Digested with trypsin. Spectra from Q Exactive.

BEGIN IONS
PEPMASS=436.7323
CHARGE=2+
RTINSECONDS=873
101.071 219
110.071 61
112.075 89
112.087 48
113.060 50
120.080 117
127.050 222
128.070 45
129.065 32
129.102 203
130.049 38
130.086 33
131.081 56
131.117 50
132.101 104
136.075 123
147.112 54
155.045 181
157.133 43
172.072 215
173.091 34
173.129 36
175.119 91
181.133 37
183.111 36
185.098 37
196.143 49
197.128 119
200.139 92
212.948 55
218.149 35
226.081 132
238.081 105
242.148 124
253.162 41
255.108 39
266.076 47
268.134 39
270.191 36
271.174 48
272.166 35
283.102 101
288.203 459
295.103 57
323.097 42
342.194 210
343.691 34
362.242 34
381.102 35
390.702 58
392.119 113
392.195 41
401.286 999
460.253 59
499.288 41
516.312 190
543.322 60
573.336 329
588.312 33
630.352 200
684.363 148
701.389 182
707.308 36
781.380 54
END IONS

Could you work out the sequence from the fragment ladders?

In neutral form, the 2+ precursor at m/z 436.7323 has a mass of 871.450 Da.

y series (read from the C-terminus; start 19.018, water plus a proton):
y1 132.101: +113.083 = L/I
y2 288.203: +156.102 = R
y3 401.286: +113.083 = L/I
y4 516.312: +115.026 = D
y5 573.336: +57.024 = G
y6 701.389: +128.053 = Q
Subtract the last y ion from the whole peptide (MH+): 171.07 = a mass that would fit G + N

Reading, N- to C-terminus: <gap 171.07>QGDLRL (unresolved stretches are given as masses). Mass does not tell L from I, so L stands for either.

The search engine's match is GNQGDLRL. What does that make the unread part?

171.07: GN, 171.064 by calculation
The whole peptide comes to 871.451 Da, against 871.450 measured.

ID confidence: firm, 99%
Assignments:
ion	m/z
Imm-Q	101.071
Imm-R-NH3	112.087
y(1)	132.101
b(2)-NH3	155.045
b(2)	172.072
y(2)-H2O	270.191
y(2)-NH3	271.174
b(3)-NH3	283.102
y(2)	288.203
y(6)-H2O^2	342.194
y(3)	401.286
y(4)-NH3	499.288
y(4)	516.312
y(5)	573.336
y(6)-NH3	684.363
y(6)	701.389